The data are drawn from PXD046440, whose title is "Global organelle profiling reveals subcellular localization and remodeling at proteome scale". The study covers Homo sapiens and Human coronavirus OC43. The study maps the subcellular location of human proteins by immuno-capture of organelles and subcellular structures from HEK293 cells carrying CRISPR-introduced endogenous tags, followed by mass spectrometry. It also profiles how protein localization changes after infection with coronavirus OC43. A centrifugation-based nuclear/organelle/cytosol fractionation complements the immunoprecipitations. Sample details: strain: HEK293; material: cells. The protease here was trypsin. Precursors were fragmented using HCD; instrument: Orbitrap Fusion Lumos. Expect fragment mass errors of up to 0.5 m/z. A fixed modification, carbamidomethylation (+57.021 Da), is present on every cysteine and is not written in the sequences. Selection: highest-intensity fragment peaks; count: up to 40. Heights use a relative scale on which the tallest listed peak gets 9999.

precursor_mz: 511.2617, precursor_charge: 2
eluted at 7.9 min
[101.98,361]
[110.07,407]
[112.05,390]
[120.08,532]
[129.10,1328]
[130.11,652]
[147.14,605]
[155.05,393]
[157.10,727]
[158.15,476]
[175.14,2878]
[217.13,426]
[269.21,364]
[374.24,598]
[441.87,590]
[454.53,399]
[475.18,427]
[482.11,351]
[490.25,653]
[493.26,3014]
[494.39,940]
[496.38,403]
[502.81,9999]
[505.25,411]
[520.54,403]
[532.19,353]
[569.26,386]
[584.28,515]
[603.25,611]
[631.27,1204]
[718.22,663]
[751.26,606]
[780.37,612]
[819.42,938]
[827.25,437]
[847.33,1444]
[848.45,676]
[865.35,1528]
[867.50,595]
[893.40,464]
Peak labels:
120.08  imm F
129.10  a1
157.10  y1-H2O
175.14  y1
475.18  b4
490.25  y4
532.19  b5
603.25  a6
631.27  b6
718.22  b7
751.26  y7
819.42  a8
847.33  b8
848.45  b8 13C
865.35  y8
Match: RNGFGVSER
Match confidence: 99%
Modified residues: none | Elemental formula: C42H68N16O14 | Share of listed intensity explained: 38% | Protein match: Junctophilin-1 (JPH1, Q9HDC5) | Order taken from the database: G3-F4